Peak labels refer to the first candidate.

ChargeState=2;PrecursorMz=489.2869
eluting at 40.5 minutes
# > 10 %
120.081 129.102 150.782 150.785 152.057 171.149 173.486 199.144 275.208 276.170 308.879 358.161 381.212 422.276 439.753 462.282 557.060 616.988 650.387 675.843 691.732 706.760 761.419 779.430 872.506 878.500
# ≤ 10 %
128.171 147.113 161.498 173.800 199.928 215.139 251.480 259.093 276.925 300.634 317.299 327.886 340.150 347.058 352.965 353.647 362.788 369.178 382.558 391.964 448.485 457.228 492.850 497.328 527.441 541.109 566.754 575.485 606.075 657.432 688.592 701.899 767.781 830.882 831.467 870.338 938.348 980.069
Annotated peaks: y1 = 147.113, y2 = 275.208, y3 = 422.276, y5 = 650.387, y6 = 779.430, y7 = 878.500, y7^2 = 439.753, b2 = 199.144, b4 = 457.228, b7 = 831.467, y1-H2O = 129.102, y6-H2O = 761.419, y6-H2O^2 = 381.212, a2 = 171.149, EE internal = 259.093, FK internal = 276.170, VEE-H2O internal = 340.150, VEE internal = 358.161, imm(F) = 120.081
Peptide call: VVEEVFKK [firm]
Mods: none
Calculated mass: 976.5593 Da
Matched intensity: 53%
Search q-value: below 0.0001
Protein: Uncharacterized protein (CHLRE_16g677000v5, A0A2K3CVB0)
Position in protein: 324-331
Neutral mass: 976.559 Da
Order taken from the database: none

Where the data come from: The specimen is from Chlamydomonas reinhardtii. The sample: material: soluble secretome of mating gametes; extract: SDS-PAGE gel slice, tryptic digest. Enzyme used for proteolysis: trypsin. Source instrument: Orbitrap Fusion.